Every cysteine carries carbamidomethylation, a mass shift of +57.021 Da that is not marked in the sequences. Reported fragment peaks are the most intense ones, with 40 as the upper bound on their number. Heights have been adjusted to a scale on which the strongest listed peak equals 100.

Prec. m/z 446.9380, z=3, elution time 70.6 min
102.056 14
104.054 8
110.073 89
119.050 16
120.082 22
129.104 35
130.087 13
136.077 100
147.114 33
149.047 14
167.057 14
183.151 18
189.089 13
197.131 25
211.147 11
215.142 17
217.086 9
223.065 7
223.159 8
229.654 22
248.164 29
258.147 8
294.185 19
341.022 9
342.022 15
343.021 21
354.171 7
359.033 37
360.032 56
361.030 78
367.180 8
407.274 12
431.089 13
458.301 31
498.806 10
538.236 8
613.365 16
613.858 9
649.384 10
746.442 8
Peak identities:
y1 +K: 147.114
y6: 746.442
y8²⁺ +HI: 498.806
y11²⁺ +SAA: 613.365
y1-H2O: 129.104
y1-NH3: 130.087
y2-H2O: 258.147
E immonium: 102.056
M immonium: 104.054
H immonium: 110.073
Assignment: ISAAHIIMIIEK
P(correct): 90%
Intensity explained: 26%
Cleavages seen: 4 of 11
From protein: ATP-dependent translocase ABCB1 (ABCB1, P08183)
Protein positions: 1003-1014
Measured neutral mass: 1337.792 Da

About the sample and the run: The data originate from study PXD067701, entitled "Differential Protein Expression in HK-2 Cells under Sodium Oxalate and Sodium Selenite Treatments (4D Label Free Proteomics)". The sample was obtained from Homo sapiens. Experimental condition: strain: HK-2; material: cells. Proteolysis: trypsin. The instrument was Q Exactive, and the fragmentation method was HCD.